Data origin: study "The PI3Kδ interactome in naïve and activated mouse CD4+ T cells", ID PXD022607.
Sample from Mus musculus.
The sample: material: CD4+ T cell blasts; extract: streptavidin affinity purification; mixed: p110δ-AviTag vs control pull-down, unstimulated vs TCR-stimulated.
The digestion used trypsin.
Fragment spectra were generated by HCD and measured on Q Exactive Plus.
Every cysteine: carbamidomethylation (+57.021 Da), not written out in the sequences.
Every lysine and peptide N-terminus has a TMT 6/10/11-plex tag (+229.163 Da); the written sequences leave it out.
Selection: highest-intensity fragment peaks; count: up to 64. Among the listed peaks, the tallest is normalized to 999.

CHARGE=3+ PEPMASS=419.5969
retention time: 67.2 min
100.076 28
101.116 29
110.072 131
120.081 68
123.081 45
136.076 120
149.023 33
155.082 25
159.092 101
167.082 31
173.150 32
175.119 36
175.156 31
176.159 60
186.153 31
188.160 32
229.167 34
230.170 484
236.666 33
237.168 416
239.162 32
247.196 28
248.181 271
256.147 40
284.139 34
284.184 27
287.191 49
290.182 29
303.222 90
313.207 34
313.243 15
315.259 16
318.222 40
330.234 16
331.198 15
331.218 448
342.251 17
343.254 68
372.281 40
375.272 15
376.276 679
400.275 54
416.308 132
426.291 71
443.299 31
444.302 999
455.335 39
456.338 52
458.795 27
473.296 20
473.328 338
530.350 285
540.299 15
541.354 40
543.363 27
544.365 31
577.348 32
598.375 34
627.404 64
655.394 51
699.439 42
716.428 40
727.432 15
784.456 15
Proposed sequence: TLPWGPK
Posterior probability: 99%
Modified residues: only the fixed ones
Precursor mass error: -0.5 ppm
Share of listed intensity explained: 68%
Backbone bonds with an ion: 6 of 6
Source protein: Vigilin (Hdlbp, Q8VDJ3)
Residues the ladder does not order: none
Ions assigned: internal GP at 155.08; imm. W at 159.09; cleaved tag at 230.17; y2^2 at 237.17; internal PW at 284.14; a1 at 303.22; b1 at 331.22; y1 at 376.28; a2 at 416.31; b2-H2O at 426.29; b2 at 444.30; y2 at 473.33; y3 at 530.35; b3 at 541.35; a4 at 699.44; y4 at 716.43; b4 at 727.43; b5 at 784.46